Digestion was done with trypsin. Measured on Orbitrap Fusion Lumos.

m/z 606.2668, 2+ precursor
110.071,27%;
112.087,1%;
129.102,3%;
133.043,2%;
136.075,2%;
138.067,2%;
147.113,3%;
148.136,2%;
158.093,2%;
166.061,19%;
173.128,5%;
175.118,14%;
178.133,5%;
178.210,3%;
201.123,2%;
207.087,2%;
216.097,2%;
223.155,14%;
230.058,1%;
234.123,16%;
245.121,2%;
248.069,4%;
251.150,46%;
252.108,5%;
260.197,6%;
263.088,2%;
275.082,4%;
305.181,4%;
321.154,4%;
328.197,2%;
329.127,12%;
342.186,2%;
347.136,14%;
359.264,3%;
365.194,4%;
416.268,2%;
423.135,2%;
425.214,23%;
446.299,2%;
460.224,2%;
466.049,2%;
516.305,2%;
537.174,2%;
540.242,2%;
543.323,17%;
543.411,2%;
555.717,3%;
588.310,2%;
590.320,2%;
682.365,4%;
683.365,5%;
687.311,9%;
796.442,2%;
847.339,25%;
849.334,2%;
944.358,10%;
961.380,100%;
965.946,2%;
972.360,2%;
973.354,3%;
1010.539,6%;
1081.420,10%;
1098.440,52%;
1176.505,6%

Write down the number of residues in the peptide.
It contains 9 residues.

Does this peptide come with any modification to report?
Yes. Mods: carbamidomethylation on C4.

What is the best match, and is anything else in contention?
LHNC(cam)FDYSR (99%)

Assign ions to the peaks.
110.071 immonium H
112.087 immonium R-NH3
133.043 immonium C(cam)
136.075 immonium Y
158.093 y(1)-NH3
175.118 y(1)
223.155 a(2)
245.121 y(2)-NH3
251.150 b(2)
252.108 internal HN
275.082 internal NC(cam)
365.194 b(3)
423.135 internal C(cam)FD
425.214 y(3)
537.174 internal NC(cam)FD
540.242 y(4)
687.311 y(5)
847.339 y(6)
944.358 y(7)-NH3
961.380 y(7)
1081.420 y(8)-NH3
1098.440 y(8)

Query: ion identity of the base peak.
m/z 961.380 is labelled y(7), which refers to the last 7 residues (NCFDYSR), charge 1+.

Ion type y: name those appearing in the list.
y1, y3, y4, y5, y6, y7 and y8.